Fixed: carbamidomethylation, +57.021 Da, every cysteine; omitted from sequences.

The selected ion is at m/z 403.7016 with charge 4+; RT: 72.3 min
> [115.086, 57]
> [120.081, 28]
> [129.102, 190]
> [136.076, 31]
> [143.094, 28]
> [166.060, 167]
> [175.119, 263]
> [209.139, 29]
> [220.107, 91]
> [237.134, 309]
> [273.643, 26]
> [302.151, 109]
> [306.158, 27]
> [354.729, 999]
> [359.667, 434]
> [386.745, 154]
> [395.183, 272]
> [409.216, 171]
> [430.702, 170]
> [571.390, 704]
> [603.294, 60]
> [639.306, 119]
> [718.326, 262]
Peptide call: GTHTELLAAN(deam)GHYAR, 0.99
Mods: deamidation on N10; Molecular formula: C69H106N22O23; Precursor error: -1.7 ppm; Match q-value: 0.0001; Protein match: ATP-dependent lipid A-core flippase (msbA, Q88D92); Observed mass: 1610.777 Da; Order taken from the database: G1-L6, Y13-A14
Annotated peaks:
136.076	imm. Y
175.119	y1
273.643	y4^2+
302.151	y5^2+
359.667	y6^2+
395.183	y7^2+
409.216	y3
430.702	y8^2+
603.294	y5
639.306	b6
718.326	y6

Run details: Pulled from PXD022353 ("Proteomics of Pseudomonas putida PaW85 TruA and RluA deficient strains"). The sample comes from Pseudomonas putida KT2440. Sample conditions: strain: PaW85 (KT2440 isogenic); material: whole cells; genotype: truA deletion; medium: M9 glucose + casamino acids; time: mid-log phase. Proteins were proteolysed with trypsin. The instrument used was LTQ Orbitrap XL.